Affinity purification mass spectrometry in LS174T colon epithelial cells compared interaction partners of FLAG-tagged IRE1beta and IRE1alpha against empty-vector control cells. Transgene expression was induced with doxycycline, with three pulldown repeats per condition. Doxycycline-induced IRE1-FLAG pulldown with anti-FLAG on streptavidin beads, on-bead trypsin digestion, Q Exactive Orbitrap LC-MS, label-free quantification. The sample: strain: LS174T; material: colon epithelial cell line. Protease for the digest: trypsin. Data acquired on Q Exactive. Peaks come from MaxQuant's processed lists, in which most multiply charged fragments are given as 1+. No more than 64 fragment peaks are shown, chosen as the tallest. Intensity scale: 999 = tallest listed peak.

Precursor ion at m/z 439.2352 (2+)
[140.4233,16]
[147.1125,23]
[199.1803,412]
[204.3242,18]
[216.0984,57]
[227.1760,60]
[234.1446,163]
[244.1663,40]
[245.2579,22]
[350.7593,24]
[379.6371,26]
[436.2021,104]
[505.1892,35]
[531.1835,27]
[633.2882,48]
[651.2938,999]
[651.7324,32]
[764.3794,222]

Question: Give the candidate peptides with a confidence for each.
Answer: LLSQSDSK
Confidence: 99%
Other contenders: none close

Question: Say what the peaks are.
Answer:
147.1125  y1
199.1803  a2
216.0984  SQ internal
227.1760  b2
234.1446  y2
436.2021  y4
633.2882  y6-H2O
651.2938  y6
764.3794  y7